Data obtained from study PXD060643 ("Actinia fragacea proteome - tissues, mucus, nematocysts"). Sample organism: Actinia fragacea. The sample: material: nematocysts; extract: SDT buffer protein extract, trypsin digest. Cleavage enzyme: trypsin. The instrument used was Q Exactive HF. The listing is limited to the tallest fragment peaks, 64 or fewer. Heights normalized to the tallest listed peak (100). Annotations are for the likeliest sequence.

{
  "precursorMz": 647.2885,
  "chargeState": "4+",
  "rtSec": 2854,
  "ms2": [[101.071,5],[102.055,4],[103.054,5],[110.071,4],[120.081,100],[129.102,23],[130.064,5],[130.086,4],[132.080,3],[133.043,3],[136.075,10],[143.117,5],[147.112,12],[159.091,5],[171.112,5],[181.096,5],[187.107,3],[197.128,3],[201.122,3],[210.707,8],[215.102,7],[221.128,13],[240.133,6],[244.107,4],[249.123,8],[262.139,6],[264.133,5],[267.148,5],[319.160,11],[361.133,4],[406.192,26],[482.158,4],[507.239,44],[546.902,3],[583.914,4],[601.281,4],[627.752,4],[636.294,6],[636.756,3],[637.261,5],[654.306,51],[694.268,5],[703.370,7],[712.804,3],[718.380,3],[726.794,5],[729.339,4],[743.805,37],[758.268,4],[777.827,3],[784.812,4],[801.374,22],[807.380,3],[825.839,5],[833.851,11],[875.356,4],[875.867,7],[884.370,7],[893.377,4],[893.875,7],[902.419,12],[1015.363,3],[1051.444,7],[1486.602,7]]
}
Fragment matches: 147.112 -> y1+ +K | 262.139 -> y2+ +D | 319.160 -> y3+ +G | 406.192 -> y4+ +S | 507.239 -> y5+ +T | 654.306 -> y6+ +F | 801.374 -> y7+ +F | 902.419 -> y8+ +T | 215.102 -> b2+ +VD | 601.281 -> b5+ +EKE | 729.339 -> b6+ +Q | 1486.602 -> b12+ | 743.805 -> b12++ | 893.377 -> b15++ +PTT | 129.102 -> y1-H2O+ | 130.086 -> y1-NH3+ | 636.294 -> y6-H2O+ | 833.851 -> b14-H2O++ | 884.370 -> b15-H2O++ | 187.107 -> a2+ | 221.128 -> TF-CO internal | 249.123 -> TF internal | 361.133 -> TSGD internal | 482.158 -> NHDD internal | 101.071 -> immonium Q | 102.055 -> immonium E | 110.071 -> immonium H | 120.081 -> immonium F | 893.875 -> b15++ isotope
Plausible peptides:
1. VDEKEQFENHDDPTTFFTSGDK (confidence 99%)
Error: +2.1 ppm
Matched intensity: 74%
Backbone bonds with an ion: 12 of 21
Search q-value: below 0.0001
From protein: Anoctamin (LOC116299980, A0A6P8I7M1)
Position in protein: 126-147
Observed mass: 2585.125 Da